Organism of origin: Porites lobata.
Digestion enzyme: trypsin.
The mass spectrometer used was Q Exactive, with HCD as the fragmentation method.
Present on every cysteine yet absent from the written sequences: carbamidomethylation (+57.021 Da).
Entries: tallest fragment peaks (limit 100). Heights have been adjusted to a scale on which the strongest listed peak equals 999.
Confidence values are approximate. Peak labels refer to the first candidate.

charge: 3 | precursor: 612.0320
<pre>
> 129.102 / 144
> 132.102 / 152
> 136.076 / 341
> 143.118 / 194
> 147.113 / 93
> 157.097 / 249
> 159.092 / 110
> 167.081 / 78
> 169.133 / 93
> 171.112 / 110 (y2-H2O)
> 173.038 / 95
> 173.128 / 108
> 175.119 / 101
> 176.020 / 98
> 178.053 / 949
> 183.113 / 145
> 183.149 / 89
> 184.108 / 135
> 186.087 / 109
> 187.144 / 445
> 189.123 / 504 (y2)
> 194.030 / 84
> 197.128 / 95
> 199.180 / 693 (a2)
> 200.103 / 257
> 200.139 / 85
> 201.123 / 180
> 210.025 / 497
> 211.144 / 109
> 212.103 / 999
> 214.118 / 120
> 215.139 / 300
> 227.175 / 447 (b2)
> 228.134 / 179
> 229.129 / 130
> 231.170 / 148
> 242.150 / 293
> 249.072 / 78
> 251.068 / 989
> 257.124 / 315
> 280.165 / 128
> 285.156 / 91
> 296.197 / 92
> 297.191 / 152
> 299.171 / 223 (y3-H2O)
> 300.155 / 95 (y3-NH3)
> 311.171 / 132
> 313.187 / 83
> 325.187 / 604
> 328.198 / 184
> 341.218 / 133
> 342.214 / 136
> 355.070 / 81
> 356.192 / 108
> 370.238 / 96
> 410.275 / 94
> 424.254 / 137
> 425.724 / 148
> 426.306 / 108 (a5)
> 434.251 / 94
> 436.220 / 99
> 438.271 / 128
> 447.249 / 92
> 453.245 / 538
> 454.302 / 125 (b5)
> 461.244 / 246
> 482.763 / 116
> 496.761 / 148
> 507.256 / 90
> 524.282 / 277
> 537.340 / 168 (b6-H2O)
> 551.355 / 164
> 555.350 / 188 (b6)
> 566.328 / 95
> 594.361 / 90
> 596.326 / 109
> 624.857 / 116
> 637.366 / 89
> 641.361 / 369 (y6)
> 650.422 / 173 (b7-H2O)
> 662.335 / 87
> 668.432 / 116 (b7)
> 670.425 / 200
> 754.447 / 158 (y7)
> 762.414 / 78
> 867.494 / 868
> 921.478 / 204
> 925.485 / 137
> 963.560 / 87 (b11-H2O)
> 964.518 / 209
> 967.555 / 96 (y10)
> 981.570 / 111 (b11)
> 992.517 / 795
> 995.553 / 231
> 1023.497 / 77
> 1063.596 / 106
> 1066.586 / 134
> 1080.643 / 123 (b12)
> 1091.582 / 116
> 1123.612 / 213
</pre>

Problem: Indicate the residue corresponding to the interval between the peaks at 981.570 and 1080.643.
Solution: They sit 99.073 apart, and that matches valine (V) (residue mass 99.068).

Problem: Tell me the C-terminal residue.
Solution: That is valine (V).

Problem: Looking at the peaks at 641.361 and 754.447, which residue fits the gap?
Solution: gap=113.086; residue=leucine or isoleucine (L/I); residue mass=113.084

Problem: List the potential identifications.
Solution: LLAGVTIAQGGVLPNIQAV
Estimated confidence: 0.99

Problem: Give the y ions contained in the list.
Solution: y2, y6, y7 and y10.

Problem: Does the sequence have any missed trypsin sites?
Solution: Missed cleavages: none.

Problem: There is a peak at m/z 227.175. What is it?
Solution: The ion b2 accounts for m/z 227.175: the first 2 residues (LL), charge 1+.